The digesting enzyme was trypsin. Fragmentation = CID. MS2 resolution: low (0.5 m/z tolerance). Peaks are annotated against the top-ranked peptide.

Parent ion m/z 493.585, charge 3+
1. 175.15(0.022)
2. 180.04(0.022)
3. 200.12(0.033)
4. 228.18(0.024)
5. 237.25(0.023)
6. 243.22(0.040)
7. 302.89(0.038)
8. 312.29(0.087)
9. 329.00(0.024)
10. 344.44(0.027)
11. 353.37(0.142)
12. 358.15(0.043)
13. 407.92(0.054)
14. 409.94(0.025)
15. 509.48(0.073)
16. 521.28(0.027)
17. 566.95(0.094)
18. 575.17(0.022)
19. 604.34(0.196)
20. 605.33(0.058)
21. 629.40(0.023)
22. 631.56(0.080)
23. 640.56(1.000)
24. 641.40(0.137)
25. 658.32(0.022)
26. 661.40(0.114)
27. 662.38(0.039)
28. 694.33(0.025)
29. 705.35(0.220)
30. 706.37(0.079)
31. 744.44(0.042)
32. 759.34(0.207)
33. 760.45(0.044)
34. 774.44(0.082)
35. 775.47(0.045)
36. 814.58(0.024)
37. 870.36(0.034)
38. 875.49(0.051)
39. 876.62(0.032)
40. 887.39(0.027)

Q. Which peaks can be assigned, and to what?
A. y1 175.15 | b2 200.12 | y2 312.29 | y5++ 353.37 | y6++ 409.94 | y9++ 509.48 | y10++ 566.95 | y4 or b6 604.34 | y11++ 640.56 | b7 661.40 | b7 isotope 662.38 | y5 705.35 | y5 isotope 706.37 | b8 774.44 | b8 isotope 775.47

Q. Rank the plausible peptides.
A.
  AKFDAAGITYEHR [0.99]